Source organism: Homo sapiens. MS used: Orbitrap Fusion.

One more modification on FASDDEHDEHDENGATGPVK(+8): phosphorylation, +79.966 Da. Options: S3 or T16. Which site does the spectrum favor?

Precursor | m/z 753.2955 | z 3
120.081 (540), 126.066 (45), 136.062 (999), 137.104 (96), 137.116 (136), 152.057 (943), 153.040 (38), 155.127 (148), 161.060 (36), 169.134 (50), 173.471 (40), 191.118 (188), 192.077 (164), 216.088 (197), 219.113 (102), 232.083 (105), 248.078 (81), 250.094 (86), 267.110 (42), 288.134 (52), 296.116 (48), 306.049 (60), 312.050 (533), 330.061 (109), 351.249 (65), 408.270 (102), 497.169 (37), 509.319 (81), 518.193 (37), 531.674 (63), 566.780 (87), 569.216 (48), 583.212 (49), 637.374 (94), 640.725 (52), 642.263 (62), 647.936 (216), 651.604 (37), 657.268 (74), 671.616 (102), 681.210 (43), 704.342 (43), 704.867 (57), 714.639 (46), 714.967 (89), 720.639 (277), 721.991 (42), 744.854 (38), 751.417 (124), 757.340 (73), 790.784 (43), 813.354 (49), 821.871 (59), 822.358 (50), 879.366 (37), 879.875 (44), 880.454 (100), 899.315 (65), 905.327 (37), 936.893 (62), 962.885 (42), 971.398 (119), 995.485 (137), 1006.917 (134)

The modification is on S3: FAS(ph)DDEHDEHDENGATGPVK(+8). Modification at S3 explains y8 at 751.417, y9 at 880.454 and y10 at 995.485; modification at T16 does not.

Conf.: confident
What each peak is: {"120.081": "imm(F)", "137.116": "y1-H2O", "155.127": "y1", "191.118": "a2", "219.113": "b2", "288.134": "b3-H3PO4", "351.249": "y3", "408.270": "y4", "497.169": "int DDEH", "509.319": "y5", "518.193": "b5-H3PO4", "566.780": "y11²⁺", "583.212": "b10-H3PO4²⁺", "637.374": "y7", "640.725": "b11-H3PO4²⁺", "720.639": "precursor-H3PO4³⁺", "751.417": "y8", "757.340": "y14²⁺", "790.784": "b14-H3PO4²⁺", "813.354": "y15-NH3²⁺", "821.871": "y15²⁺", "879.366": "y16²⁺", "879.875": "y16²⁺+i", "880.454": "y9", "899.315": "b8-H3PO4", "905.327": "b17-H3PO4²⁺", "936.893": "y17²⁺", "971.398": "y18-H3PO4²⁺", "995.485": "y10", "1006.917": "y19-H3PO4²⁺"}